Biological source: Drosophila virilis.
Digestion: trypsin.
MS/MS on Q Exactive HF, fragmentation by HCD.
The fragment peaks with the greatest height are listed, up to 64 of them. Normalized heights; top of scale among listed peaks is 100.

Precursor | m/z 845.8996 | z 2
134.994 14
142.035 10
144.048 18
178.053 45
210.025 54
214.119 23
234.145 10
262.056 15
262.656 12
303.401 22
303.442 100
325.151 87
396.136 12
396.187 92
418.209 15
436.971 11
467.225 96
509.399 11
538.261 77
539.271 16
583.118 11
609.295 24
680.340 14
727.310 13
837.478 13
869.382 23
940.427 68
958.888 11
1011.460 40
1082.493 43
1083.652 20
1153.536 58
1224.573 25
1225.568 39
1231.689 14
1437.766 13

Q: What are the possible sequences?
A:
  (pyro)-QAAAAAAAAAAAAGHDNER [99%]

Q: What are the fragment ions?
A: AAA internal at 214.12; b4+ at 325.15; b5+ at 396.19; y3+ at 418.21; b6+ at 467.23; b7+ at 538.26; b8+ at 609.30; b9+ at 680.34; y6+ at 727.31; y8+ at 869.38; y9+ at 940.43; y10+ at 1011.46; y11+ at 1082.49; y12+ at 1153.54; y13+ at 1224.57

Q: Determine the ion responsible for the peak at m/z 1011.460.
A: The m/z 1011.460 peak is y10+, meaning the last 10 residues (AAAAGHDNER), charge 1+.